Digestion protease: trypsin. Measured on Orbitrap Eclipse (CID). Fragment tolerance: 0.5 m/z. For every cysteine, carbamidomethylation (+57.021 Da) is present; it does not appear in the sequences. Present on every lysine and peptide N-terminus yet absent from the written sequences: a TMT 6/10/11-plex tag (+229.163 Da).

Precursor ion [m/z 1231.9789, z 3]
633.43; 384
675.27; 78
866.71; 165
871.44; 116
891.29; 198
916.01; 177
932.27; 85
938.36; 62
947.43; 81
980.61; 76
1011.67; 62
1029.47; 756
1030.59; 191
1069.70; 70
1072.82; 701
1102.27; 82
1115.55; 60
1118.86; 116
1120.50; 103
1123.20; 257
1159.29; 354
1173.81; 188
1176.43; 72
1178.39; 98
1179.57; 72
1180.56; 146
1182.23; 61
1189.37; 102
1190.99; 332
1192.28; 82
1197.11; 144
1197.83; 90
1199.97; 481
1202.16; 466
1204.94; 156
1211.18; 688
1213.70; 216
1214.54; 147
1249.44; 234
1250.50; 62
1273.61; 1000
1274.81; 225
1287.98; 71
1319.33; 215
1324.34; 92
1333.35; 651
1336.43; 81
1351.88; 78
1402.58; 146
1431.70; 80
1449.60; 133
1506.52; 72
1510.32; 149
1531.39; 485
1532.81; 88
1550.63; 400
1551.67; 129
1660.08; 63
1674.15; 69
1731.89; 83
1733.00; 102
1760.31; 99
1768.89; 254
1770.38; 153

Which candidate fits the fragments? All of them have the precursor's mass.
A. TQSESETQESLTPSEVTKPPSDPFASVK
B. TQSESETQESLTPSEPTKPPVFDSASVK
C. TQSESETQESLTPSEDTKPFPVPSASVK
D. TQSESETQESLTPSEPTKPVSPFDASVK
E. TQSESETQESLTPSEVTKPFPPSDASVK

Option E. The number of matched b and y ions is 24 for A, 20 for B, 19 for C, 20 for D and 27 for E.

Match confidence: high, 99%
Peak assignments: 633.43 [y4], 1029.47 [y8], 1176.43 [y9], 1273.61 [y10], 1731.89 [y12], 866.71 [y12++], 916.01 [y13++], 980.61 [y14++], 1072.82 [y16++], 1123.20 [y17++], 1287.98 [y20++], 1351.88 [y21++], 1402.58 [y22++], 1510.32 [y24++], 675.27 [b4], 891.29 [b6], 1120.50 [b8], 1249.44 [b9], 1336.43 [b10], 1449.60 [b11], 1550.63 [b12], 1211.18 [b18++], 1333.35 [b20++], 1531.39 [b24++], 1660.08 [b27++], 1202.16 [b18-H2O++], 1324.34 [b20-H2O++], 932.27 [b15++ or y7], 1030.59 [y8 isotope], 1250.50 [b9 isotope], 1551.67 [b12 isotope], 1733.00 [y12 isotope]